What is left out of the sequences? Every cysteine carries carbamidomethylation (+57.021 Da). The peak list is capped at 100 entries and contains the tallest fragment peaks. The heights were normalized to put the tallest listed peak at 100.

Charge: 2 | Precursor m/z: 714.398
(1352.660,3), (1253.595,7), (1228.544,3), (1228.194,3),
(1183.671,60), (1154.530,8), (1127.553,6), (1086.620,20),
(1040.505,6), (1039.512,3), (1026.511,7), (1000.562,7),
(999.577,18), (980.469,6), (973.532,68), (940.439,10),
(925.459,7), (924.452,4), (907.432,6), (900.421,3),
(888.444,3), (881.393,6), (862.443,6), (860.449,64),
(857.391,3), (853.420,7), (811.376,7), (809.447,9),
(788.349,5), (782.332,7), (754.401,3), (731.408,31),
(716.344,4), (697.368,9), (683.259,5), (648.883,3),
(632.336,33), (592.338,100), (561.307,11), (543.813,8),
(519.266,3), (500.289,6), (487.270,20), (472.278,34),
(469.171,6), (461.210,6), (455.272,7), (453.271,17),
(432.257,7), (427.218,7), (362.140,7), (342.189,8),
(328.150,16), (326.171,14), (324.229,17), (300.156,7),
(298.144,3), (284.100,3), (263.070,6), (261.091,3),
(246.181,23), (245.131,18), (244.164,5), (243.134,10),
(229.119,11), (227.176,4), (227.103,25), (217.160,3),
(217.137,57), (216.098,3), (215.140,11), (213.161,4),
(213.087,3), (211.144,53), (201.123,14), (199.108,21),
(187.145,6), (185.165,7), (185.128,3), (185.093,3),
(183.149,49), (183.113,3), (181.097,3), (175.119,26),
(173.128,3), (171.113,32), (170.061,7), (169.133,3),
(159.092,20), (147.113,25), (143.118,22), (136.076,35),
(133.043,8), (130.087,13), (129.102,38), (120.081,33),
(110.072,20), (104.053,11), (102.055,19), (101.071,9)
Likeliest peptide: MLPLLEVAEKER - 0.99
Formula: C63H110N16O19S
Theoretical neutral mass: 1426.7854 Da
Share of listed intensity explained: 42%
Backbone bonds with an ion: 10 of 11
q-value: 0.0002
Protein match: Olfactomedin-like protein 3 (OLFML3, Q9NRN5)
Position in protein: 62-73
Annotated peaks: 592.338 -> y10(2+); 973.532 -> y8; 860.449 -> y7; 1183.671 -> y10; 217.137 -> a2; 632.336 -> y5; 731.408 -> y6; 175.119 -> y1; 487.270 -> y8(2+); 1086.620 -> y9; 102.055 -> immonium E; 245.131 -> b2; 453.271 -> internal-PLLE; 324.229 -> internal-LPL; 104.053 -> immonium M; 561.307 -> y4; 342.189 -> b3; 543.813 -> y9(2+); 432.257 -> y3; 300.156 -> internal-EVA; 455.272 -> b4; 648.883 -> y11(2+)

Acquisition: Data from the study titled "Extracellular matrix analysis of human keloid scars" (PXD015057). The sample under study is from Homo sapiens. Recorded for this sample: material: dermis (de-epithelialized skin); extract: 0.5 M sodium chloride (loosely bound ECM fraction). The peptides come from proteins digested with trypsin. Acquisition was done on Q Exactive.